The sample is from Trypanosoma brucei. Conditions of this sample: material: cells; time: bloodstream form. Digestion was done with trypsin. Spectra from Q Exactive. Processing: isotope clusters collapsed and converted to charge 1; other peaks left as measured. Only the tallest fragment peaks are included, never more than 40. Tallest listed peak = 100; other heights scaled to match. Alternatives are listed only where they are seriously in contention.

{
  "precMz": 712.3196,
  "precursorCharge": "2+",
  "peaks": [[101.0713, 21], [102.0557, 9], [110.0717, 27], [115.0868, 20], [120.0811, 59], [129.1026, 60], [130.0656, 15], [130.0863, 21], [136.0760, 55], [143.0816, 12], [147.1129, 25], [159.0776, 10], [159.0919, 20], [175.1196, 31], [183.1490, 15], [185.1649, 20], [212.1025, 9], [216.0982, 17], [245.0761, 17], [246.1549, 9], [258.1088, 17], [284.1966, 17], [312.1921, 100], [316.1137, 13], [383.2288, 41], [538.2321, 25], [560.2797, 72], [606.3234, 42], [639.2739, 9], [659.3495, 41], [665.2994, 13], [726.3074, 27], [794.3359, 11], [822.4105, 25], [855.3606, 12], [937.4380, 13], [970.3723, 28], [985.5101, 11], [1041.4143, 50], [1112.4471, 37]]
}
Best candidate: (fo)-GLLAADESTGSC(cam)SK
Estimated probability: 0.85
Other possibilities: another sequence or form (prob. 0.15)
Mods: formylation on the N-terminus and carbamidomethylation on C12
Chemical formula: C56H94N16O25S
Calculated mass: 1422.6297 Da
Error: -3.5 ppm
Intensity explained: 46%
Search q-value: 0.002
Protein's organism: Trypanosoma brucei
Order not shown by the fragments: G1-L3, G10-S13
Peak annotations: 312.1921 [b3], 129.1026 [y1-H2O], 1041.4143 [y10], 383.2288 [b4], 1112.4471 [y11], 970.3723 [y9], 726.3074 [y7], 147.1129 [y1], 538.2321 [y5], 130.0863 [y1-NH3], 284.1966 [a3], 258.1088 [int AAD], 316.1137 [int ADE], 855.3606 [y8], 639.2739 [y6], 102.0557 [E immonium]